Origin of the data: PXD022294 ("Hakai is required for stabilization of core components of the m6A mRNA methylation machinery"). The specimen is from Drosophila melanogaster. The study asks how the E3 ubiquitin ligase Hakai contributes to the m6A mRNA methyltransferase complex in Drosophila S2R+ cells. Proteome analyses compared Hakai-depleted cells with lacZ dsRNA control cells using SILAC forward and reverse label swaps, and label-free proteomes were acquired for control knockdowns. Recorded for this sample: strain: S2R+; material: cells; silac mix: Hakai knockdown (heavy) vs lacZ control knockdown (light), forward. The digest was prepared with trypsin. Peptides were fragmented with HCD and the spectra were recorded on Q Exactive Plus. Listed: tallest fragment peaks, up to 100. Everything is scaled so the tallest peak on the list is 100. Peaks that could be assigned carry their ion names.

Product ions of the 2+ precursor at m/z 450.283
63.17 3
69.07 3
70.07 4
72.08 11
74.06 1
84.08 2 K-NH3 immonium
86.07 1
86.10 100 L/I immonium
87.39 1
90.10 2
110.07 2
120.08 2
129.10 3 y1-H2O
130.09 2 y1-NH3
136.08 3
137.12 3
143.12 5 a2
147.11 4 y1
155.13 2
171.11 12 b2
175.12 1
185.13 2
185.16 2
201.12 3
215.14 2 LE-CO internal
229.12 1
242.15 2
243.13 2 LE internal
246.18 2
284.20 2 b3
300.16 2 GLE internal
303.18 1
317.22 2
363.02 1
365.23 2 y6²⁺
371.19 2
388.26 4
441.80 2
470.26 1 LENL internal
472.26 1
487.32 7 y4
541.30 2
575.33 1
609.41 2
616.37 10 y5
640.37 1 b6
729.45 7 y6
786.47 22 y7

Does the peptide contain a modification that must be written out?
No, nothing to report.

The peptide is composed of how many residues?
It contains 8 residues.

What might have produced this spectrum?
LGLENLLK (secure)

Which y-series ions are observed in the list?
y1, y4, y5, y6 and y7.

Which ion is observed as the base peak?
The peak at m/z 86.10 belongs to L/I immonium, i.e. the immonium ion of leucine or isoleucine.